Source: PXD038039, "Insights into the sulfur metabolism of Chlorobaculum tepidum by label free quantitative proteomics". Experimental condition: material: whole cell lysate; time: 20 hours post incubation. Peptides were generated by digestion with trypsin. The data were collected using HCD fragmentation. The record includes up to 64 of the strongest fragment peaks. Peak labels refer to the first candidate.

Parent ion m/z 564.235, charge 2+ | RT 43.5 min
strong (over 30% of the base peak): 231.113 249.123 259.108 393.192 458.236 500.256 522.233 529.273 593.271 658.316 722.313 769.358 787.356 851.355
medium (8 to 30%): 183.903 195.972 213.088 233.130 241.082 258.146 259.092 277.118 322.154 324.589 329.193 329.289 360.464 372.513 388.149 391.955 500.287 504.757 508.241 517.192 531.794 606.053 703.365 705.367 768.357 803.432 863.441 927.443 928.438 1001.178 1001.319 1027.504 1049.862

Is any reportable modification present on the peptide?
Yes. To be listed: oxidation on M8.

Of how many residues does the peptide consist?
A total of 9 residues.

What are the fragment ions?
322.154 y2 +M(+15.99)R, 393.192 y3 +A, 522.233 y4 +E, 593.271 y5 +A, 722.313 y6 +E, 851.355 y7 +E, 277.118 b2 +EF, 329.193 y3-CH4SO, 458.236 y4-CH4SO, 529.273 y5-CH4SO, 658.316 y6-CH4SO, 787.356 y7-CH4SO, 259.108 b2-H2O, 388.149 b3-H2O, 517.192 b4-H2O, 249.123 a2

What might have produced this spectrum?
{"EFEEAEAM(+15.99)R": "confident, 99%"}